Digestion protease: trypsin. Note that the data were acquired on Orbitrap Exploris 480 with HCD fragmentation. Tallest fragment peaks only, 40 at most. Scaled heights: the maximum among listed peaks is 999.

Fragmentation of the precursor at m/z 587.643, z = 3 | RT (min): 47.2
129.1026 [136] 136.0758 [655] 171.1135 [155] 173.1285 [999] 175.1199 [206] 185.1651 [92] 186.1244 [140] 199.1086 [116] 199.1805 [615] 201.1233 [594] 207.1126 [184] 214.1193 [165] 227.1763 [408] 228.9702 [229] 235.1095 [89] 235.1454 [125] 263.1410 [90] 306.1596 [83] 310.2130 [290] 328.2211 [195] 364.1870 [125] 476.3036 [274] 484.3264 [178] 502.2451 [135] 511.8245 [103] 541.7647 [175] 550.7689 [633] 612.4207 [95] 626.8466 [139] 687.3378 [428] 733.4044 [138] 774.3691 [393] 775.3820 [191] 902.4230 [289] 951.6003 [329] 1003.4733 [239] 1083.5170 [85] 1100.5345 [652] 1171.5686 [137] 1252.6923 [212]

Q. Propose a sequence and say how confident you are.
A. LLTVYAPTQSPHFMR, probability 0.99

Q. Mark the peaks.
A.
175.12  y1
306.16  y2
687.34  y5
774.37  y6
902.42  y7
1003.47  y8
502.25  y8²⁺
1100.53  y9
550.77  y9²⁺
1171.57  y10
227.18  b2
328.22  b3
1083.52  y9-NH3
541.76  y9-H2O²⁺
310.21  b3-H2O
199.18  a2
171.11  int. PT-CO
173.13  int. TV-CO
199.11  int. PT
201.12  int. TV
207.11  int. YA-CO
235.11  int. YA
235.15  int. VY-CO
263.14  int. VY
364.19  int. TVY
136.08  imm. Y

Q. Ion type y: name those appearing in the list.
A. y1, y2, y5, y6, y7, y8, y9 and y10.